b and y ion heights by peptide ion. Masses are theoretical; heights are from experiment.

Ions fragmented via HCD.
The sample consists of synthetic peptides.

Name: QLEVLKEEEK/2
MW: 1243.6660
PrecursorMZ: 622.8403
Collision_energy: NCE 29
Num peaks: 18
147.113 338 y1
242.150 394 b2
276.155 464 y2
371.193 211 b3
405.198 127 y3
437.748 141 y7++
470.261 84 b4
502.269 169 y8++
534.241 324 y4
549.787 70 b9++
558.811 183 y9++
662.336 605 y5
775.420 732 y6
874.488 506 y7
969.525 127 b8
1003.531 999 y8
1098.568 70 b9
1116.615 98 y9

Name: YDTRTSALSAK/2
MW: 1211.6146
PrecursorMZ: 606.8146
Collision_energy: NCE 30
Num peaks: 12
147.113 140 y1
218.150 100 y2
279.098 10 b2
305.182 100 y3
418.266 20 y4
467.769 999 y9++
525.283 20 y10++
677.383 20 y7
795.363 50 b7
908.447 90 b8
995.479 90 b9
1066.516 110 b10

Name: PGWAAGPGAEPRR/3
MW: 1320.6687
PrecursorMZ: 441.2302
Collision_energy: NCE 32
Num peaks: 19
155.081 220 b2
175.119 180 y1
214.640 110 y3++
341.161 120 b3
343.191 20 y6++
391.717 230 y7++
412.198 90 b4
420.228 430 y8++
428.273 200 y3
455.746 599 y9++
491.265 899 y10++
584.305 400 y11++
612.815 999 y12++
628.353 20 y5
685.374 30 y6
782.427 50 y7
839.448 70 y8
910.485 50 y9
981.522 30 y10

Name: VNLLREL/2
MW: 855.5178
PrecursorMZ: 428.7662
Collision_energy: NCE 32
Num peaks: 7
132.102 999 y1
214.119 380 b2
327.203 80 b3
530.330 190 y4
643.414 250 y5
725.430 70 b6
757.457 200 y6

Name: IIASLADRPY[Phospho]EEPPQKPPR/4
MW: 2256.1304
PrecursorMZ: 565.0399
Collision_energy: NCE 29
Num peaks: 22
227.175 150 b2
298.213 20 b3
361.719 40 y6++
369.224 80 y3
410.245 460 y7++
474.767 40 y8++
497.319 30 y4
525.256 30 y12+++
587.277 60 y14+++
624.972 70 y15+++
653.982 160 y16+++
677.661 999 y17+++
709.329 30 y11++
715.356 130 y18+++
722.431 70 y6
787.380 20 y12++
819.484 50 y7
844.893 20 y13++
880.412 60 y14++
880.916 60 b15++
936.954 30 y15++
980.470 40 y16++

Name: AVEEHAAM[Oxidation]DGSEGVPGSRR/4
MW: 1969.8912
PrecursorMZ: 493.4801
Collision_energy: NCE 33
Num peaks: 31
171.113 390 b2
175.119 180 y1
191.447 10 y5+++
283.632 10 b5++
286.667 719 y5++
300.155 20 b3
319.151 10 b6++
336.201 40 y6++
354.669 10 b7++
364.712 420 y7++
429.233 210 y8++
472.749 280 y9++
475.274 40 y4
501.260 999 y10++
514.211 10 b10++
514.907 759 y15+++
557.922 110 y16+++
558.773 509 y11++
566.257 70 b5
572.326 599 y5
600.936 490 y17+++
632.291 200 y12++
633.959 190 y18+++
637.294 100 b6
667.810 509 y13++
703.328 689 y14++
708.331 90 b7
728.416 40 y7
771.858 140 y15++
836.379 40 y16++
855.367 20 b8

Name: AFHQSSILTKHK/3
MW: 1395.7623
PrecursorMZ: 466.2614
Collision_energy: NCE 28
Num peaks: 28
147.113 190 y1
219.113 120 b2
257.161 100 y4++
284.172 410 y2
313.703 250 y5++
329.651 90 b6++
356.172 260 b3
370.245 70 y6++
412.267 130 y3
413.761 40 y7++
457.277 90 y8++
484.230 140 b4
493.259 30 b9++
513.314 919 y4
521.306 200 y9++
571.262 110 b5
589.836 999 y10++
625.836 80 b11++
626.398 829 y5
658.294 529 b6
663.370 70 y11++
739.482 80 y6
771.378 310 b7
826.515 50 y7
884.462 60 b8
913.547 100 y8
1041.605 40 y9
1113.605 20 b10

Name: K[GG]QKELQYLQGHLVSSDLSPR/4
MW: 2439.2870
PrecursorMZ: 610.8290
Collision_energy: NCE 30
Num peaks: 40
175.119 110 y1
236.648 20 y4++
272.172 180 y2
314.674 30 b4++
359.204 290 y3
371.204 120 b2
435.246 80 b6++
472.288 609 y4
489.928 100 b11+++
499.299 90 b3
516.777 90 b7++
527.623 20 b12+++
555.799 150 y10++
567.297 20 y15+++
573.319 20 b8++
584.309 140 y11++
587.315 190 y5
628.341 190 b4
637.349 30 b9++
648.339 230 y12++
665.859 40 b10++
674.347 230 y6
690.704 40 y18+++
704.881 320 y13++
734.389 110 b11++
741.425 150 b5
761.379 999 y7
786.412 380 y14++
790.931 60 b12++
840.465 30 b13++
850.442 60 y15++
860.447 759 y8
869.484 140 b6
906.984 40 y16++
973.531 340 y9
1032.547 50 b7
1035.553 30 y18++
1110.590 60 y10
1145.631 20 b8
1167.612 160 y11

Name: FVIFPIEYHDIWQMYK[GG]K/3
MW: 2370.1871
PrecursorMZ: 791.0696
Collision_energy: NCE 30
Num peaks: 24
147.113 40 y1
247.144 619 b2
360.228 190 b3
389.251 120 y2
406.210 30 y5++
507.297 20 b4
552.314 90 y3
681.835 20 y9++
683.354 100 y4
763.366 50 y10++
811.413 70 y5
827.888 80 y11++
884.430 60 y12++
932.956 999 y13++
997.492 140 y6
1006.490 470 y14++
1063.032 250 y15++
1110.576 60 y7
1112.567 20 y16++
1113.048 30 b16++
1225.603 70 y8
1362.662 60 y9
1525.726 40 y10
1654.768 20 y11